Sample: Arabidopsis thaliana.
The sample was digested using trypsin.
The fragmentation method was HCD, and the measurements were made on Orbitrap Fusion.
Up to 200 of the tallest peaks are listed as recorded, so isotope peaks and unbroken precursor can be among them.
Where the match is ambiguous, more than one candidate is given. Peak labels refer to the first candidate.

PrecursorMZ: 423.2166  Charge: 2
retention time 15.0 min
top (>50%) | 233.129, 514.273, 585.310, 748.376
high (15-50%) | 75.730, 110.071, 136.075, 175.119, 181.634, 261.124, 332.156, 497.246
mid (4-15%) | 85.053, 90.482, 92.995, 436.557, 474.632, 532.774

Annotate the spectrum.
175.119 -> y1 +R, 514.273 -> y4 +PQN, 585.310 -> y5 +A, 748.376 -> y6 +Y, 261.124 -> b2 +PY, 332.156 -> b3 +A, 497.246 -> y4-NH3, 233.129 -> a2, 136.075 -> immonium Y

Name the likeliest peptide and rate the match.
PYAPQNR - 0.98

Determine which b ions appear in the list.
b2 and b3.

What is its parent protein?
At2g43770 (At2g43770, O22826), residues 253 to 259; the same sequence is also encoded elsewhere (other genes: 1).

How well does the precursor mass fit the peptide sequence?
The deviation from the calculated m/z of 423.2169 is -0.6 ppm.

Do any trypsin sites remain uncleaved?
No missed cleavages.